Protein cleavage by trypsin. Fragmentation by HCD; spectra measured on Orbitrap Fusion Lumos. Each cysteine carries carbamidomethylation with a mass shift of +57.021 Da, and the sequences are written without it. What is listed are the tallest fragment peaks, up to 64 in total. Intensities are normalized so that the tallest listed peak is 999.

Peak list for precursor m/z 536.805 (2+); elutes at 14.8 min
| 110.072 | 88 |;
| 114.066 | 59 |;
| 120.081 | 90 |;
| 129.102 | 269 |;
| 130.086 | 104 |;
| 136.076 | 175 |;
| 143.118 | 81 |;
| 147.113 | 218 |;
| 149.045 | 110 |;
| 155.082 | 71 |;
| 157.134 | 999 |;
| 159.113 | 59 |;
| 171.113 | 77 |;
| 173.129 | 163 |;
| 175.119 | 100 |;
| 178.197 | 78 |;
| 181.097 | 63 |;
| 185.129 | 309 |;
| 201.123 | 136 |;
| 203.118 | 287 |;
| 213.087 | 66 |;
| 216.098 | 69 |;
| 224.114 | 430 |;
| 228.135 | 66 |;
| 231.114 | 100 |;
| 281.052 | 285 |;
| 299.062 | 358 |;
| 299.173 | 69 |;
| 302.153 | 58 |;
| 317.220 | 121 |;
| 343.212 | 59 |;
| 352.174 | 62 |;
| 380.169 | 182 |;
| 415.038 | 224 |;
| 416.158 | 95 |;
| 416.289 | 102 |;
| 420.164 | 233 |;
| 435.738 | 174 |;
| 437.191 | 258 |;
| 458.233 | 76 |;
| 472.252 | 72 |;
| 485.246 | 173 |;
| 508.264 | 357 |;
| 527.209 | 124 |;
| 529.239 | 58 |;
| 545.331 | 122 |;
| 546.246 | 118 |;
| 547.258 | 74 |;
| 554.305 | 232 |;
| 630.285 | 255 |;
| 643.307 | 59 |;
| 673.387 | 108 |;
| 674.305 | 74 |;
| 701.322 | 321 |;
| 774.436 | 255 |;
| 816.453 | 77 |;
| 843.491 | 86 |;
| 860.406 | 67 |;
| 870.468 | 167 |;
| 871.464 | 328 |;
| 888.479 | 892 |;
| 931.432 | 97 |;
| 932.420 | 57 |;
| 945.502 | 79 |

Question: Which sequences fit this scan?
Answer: AINTQEVAVK (high, 99%)

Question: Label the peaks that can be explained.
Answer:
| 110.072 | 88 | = none;
| 114.066 | 59 | = none;
| 120.081 | 90 | = none;
| 129.102 | 269 | = y1-H2O;
| 130.086 | 104 | = y1-NH3;
| 136.076 | 175 | = none;
| 143.118 | 81 | = none;
| 147.113 | 218 | = y1;
| 149.045 | 110 | = none;
| 155.082 | 71 | = none;
| 157.134 | 999 | = a2;
| 159.113 | 59 | = none;
| 171.113 | 77 | = none;
| 173.129 | 163 | = none;
| 175.119 | 100 | = none;
| 178.197 | 78 | = none;
| 181.097 | 63 | = none;
| 185.129 | 309 | = b2;
| 201.123 | 136 | = none;
| 203.118 | 287 | = none;
| 213.087 | 66 | = none;
| 216.098 | 69 | = none;
| 224.114 | 430 | = none;
| 228.135 | 66 | = none;
| 231.114 | 100 | = none;
| 281.052 | 285 | = none;
| 299.062 | 358 | = none;
| 299.173 | 69 | = b3;
| 302.153 | 58 | = none;
| 317.220 | 121 | = y3;
| 343.212 | 59 | = none;
| 352.174 | 62 | = none;
| 380.169 | 182 | = none;
| 415.038 | 224 | = none;
| 416.158 | 95 | = none;
| 416.289 | 102 | = y4;
| 420.164 | 233 | = none;
| 435.738 | 174 | = y8-H2O^2+;
| 437.191 | 258 | = none;
| 458.233 | 76 | = none;
| 472.252 | 72 | = none;
| 485.246 | 173 | = none;
| 508.264 | 357 | = none;
| 527.209 | 124 | = none;
| 529.239 | 58 | = none;
| 545.331 | 122 | = y5;
| 546.246 | 118 | = none;
| 547.258 | 74 | = none;
| 554.305 | 232 | = none;
| 630.285 | 255 | = none;
| 643.307 | 59 | = none;
| 673.387 | 108 | = y6;
| 674.305 | 74 | = none;
| 701.322 | 321 | = none;
| 774.436 | 255 | = y7;
| 816.453 | 77 | = none;
| 843.491 | 86 | = none;
| 860.406 | 67 | = none;
| 870.468 | 167 | = y8-H2O;
| 871.464 | 328 | = none;
| 888.479 | 892 | = y8;
| 931.432 | 97 | = none;
| 932.420 | 57 | = none;
| 945.502 | 79 | = none

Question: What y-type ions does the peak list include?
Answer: y1, y3, y4, y5, y6, y7 and y8.

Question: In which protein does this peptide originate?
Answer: Huntingtin-interacting protein 1 (HIP1, O00291), residues 47 to 56.

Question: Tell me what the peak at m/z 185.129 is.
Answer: You are looking at b2 at m/z 185.129, which corresponds to the first 2 residues (AI), charge 1+.